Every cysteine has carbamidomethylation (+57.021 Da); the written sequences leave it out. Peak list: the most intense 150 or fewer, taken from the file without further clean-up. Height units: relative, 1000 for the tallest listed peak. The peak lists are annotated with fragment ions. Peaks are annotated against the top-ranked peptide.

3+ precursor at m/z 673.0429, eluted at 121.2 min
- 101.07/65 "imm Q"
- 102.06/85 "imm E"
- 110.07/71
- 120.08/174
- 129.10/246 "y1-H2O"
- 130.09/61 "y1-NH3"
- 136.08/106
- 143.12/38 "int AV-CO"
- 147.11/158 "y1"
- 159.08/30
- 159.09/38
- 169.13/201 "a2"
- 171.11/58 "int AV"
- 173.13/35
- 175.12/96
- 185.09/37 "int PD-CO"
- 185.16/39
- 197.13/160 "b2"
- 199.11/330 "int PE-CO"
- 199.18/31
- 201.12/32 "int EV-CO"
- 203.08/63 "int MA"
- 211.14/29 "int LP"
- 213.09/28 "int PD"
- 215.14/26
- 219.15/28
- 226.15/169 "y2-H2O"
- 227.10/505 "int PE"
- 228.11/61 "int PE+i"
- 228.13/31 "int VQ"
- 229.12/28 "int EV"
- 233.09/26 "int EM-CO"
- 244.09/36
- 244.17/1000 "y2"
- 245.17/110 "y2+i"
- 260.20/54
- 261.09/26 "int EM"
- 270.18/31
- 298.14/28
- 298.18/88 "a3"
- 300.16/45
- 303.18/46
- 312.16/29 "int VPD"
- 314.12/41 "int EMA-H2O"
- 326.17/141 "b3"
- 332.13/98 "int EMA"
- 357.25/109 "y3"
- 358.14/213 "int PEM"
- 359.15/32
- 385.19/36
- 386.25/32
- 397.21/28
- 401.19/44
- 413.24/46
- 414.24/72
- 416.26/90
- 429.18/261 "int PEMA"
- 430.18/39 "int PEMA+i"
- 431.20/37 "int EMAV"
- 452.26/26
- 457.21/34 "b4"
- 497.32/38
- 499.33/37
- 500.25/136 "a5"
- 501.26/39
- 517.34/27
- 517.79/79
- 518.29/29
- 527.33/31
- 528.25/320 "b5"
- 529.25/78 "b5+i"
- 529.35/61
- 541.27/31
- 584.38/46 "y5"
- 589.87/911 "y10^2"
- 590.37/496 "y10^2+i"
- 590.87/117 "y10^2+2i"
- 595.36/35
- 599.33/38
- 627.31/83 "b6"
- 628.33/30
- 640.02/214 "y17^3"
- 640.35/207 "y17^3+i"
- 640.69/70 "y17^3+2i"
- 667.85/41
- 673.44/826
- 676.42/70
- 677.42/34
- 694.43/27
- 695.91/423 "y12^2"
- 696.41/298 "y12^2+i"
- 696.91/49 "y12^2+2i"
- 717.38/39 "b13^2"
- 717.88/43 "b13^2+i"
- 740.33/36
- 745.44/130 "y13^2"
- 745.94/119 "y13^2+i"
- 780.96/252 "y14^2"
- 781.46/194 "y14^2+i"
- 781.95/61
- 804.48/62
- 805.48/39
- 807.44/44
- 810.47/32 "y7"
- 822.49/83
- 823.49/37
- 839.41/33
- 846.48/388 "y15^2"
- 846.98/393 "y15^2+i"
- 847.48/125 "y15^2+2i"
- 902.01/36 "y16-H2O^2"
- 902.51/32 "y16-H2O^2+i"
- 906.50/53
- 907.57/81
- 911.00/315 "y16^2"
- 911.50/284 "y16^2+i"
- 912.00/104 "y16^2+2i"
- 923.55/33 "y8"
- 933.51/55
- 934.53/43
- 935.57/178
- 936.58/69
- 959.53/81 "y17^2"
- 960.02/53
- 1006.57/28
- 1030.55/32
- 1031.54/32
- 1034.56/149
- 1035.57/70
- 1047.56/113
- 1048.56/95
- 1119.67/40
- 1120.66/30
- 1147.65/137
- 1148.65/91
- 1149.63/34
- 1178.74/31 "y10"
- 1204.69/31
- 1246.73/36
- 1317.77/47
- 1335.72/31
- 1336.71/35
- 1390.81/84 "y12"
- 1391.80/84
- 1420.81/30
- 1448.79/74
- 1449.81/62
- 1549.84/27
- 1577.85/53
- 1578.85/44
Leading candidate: VPEMAVPDVRLPEVQLPK
Probability correct: 99%
Chemical formula: C91H153N23O26S
Precursor mass error: -0.5 ppm
Bonds covered: 13 of 17
Species: Mus musculus
Measured neutral mass: 2016.107 Da
Order not fixed by the main ion series: P7-D8, V9-R10, P12-E13, V14-Q15

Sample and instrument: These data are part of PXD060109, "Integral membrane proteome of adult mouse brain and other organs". The sample is from Mus musculus. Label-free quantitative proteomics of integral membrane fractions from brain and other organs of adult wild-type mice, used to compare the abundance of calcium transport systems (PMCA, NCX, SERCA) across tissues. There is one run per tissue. Experimental condition: genotype: wild type; material: skeletal muscle; extract: integral membrane fraction (carbonate-extracted); time: adult. Protease: trypsin.